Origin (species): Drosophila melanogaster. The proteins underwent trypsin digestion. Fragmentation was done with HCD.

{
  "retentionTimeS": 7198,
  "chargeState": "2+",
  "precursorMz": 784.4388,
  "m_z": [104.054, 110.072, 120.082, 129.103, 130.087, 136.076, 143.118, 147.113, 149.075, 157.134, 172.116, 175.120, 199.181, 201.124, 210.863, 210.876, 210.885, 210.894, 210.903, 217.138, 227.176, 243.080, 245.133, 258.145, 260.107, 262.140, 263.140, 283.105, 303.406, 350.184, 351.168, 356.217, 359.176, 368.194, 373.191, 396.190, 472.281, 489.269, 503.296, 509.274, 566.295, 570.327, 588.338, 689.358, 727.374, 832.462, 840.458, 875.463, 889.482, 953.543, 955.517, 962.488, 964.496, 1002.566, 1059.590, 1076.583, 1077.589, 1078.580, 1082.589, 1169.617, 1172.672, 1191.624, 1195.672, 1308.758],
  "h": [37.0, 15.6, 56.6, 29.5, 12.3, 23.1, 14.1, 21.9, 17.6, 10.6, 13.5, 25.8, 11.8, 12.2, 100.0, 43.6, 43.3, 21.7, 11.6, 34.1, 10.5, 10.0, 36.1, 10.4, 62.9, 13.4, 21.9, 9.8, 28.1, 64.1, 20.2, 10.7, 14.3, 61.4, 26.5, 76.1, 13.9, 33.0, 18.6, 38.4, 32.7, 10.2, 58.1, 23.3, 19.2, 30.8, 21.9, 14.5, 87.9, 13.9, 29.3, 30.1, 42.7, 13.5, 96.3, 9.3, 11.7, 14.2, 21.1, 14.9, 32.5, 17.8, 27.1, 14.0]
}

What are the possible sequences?
1) MQLLEIITHPGTSK 90%

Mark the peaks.
260.107 [b2], 104.054 [imm. M], 489.269 [y5], 129.103 [y1-H2O], 1195.672 [y11], 373.191 [b3], 147.113 [y1], 840.458 [y8], 1082.589 [y10], 727.374 [y7], 110.072 [imm. H], 1308.758 [y12], 953.543 [y9], 130.087 [y1-NH3], 243.080 [b2-NH3]

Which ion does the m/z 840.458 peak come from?
Identity of m/z 840.458: y8 - the last 8 residues (ITHPGTSK), charge 1+.